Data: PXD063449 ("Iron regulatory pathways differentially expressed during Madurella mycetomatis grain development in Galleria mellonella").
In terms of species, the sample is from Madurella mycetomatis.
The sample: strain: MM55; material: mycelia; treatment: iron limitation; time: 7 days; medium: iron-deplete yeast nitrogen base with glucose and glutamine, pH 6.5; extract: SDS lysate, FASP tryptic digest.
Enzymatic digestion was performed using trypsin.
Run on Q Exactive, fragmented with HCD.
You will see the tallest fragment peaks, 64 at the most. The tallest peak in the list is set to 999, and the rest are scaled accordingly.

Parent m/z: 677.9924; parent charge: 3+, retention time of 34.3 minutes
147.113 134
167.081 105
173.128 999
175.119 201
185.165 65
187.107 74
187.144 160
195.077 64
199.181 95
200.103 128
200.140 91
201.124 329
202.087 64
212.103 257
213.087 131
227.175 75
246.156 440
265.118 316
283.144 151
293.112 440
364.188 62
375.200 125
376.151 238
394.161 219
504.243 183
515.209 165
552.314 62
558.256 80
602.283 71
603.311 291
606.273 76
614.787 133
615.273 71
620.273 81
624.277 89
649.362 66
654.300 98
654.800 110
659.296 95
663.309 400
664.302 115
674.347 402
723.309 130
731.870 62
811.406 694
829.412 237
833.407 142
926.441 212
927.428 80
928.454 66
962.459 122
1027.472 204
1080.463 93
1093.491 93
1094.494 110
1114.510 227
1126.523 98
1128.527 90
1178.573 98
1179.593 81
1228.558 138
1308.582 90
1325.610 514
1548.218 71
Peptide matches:
1. SLYETLPNSTDHAVEEAR	99%
Modifications: none
Formula: C86H134N24O33
Error: +0.4 ppm
Share of listed intensity explained: 68%
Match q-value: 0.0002
Organism: Madurella mycetomatis
Observed mass: 2030.955 Da
Peak annotations:
173.13,a2
175.12,y1
201.12,b2
212.10,internal PN
246.16,y2
265.12,internal YE-CO
293.11,internal YE
364.19,b3
375.20,y3
376.15,internal YET-H2O
394.16,internal YET
504.24,y4
515.21,internal PNSTD
603.31,y5
606.27,y11-NH3 2+
614.79,y11 2+
654.30,y12-H2O 2+
654.80,y12-NH3 2+
663.31,y12 2+
674.35,y6
811.41,y7
926.44,y8
1027.47,y9
1114.51,y10
1228.56,y11
1308.58,y12-NH3
1325.61,y12